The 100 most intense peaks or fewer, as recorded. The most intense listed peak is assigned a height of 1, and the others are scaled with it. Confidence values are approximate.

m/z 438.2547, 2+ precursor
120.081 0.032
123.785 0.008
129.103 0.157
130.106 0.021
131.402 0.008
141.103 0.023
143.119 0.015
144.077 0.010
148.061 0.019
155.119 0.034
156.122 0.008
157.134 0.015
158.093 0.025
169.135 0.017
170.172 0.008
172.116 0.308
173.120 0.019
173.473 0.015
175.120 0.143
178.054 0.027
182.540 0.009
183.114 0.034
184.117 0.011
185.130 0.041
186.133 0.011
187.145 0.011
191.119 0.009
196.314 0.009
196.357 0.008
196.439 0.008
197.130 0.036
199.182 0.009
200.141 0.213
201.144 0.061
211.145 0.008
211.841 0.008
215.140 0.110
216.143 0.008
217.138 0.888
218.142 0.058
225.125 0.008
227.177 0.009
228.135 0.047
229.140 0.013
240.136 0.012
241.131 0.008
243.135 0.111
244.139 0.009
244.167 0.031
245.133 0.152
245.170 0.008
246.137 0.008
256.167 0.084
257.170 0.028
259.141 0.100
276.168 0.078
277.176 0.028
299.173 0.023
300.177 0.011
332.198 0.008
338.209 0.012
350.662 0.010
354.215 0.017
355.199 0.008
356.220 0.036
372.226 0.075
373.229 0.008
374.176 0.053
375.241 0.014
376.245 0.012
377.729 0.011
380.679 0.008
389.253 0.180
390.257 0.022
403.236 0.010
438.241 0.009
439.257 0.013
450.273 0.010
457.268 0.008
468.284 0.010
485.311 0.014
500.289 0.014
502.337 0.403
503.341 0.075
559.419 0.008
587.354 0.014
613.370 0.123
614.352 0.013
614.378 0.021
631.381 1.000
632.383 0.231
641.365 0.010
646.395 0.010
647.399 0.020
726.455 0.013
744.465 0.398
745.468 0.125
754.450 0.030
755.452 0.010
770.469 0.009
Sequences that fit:
#1 MLEILTR (99%)
Modifications: none; Molecular formula: C38H70N10O11S; Precursor mass error: +0.3 ppm; Matched intensity: 73%; Cleavages seen: 6 of 6; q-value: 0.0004; Order not shown by the fragments: none
Marked peaks: 158.093 y(1)-NH3, 175.120 y(1), 187.145 LT-CO internal, 197.130 LT-H2O internal, 199.182 IL-CO internal, 215.140 LT internal, 216.143 LT internal iso1, 217.138 a(2), 218.142 a(2) iso1, 225.125 LE-H2O internal, 227.177 IL internal, 243.135 LE internal, 244.139 LE internal iso1, 245.133 b(2), 246.137 b(2) iso1, 259.141 y(2)-NH3, 276.168 y(2), 338.209 LEI-H2O internal, 356.220 LEI internal, 372.226 y(3)-NH3, 373.229 y(3)-NH3 iso1, 374.176 b(3), 389.253 y(3), 390.257 y(3) iso1, 457.268 EILT internal, 485.311 y(4)-NH3, 502.337 y(4), 503.341 y(4) iso1, 613.370 y(5)-H2O, 614.352 y(5)-NH3, 614.378 y(5)-H2O iso1, 631.381 y(5), 632.383 y(5) iso1, 726.455 y(6)-H2O, 744.465 y(6), 745.468 y(6) iso1

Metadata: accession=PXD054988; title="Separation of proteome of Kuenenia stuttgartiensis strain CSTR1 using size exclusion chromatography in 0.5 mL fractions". Origin (species): Candidatus Kuenenia stuttgartensis. The peptides come from proteins digested with trypsin. These are HCD spectra acquired on Orbitrap Fusion.